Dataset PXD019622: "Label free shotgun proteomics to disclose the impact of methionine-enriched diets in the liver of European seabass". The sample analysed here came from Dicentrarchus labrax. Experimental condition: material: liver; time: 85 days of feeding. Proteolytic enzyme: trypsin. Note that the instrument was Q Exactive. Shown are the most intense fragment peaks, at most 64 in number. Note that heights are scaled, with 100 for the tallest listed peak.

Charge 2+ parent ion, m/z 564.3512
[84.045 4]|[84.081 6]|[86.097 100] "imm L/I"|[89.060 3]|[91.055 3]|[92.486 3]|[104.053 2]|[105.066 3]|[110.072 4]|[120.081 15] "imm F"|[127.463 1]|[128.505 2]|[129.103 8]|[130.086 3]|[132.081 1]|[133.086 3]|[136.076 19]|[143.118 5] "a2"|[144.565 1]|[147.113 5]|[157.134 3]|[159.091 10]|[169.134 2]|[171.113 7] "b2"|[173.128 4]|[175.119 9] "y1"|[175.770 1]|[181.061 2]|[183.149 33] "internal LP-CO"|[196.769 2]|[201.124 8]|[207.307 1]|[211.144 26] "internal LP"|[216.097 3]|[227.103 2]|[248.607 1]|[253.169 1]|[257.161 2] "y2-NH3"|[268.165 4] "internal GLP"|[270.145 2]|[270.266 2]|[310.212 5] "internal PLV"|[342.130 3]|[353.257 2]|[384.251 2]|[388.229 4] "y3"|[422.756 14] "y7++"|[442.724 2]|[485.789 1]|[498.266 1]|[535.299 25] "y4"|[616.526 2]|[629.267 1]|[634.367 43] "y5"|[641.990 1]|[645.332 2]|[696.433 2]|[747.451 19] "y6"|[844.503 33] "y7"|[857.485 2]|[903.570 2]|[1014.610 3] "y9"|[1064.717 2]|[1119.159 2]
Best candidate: LGLPLVFNVR (99%)
Modifications: none
Precursor error: +1.4 ppm
Measured neutral mass: 1126.688 Da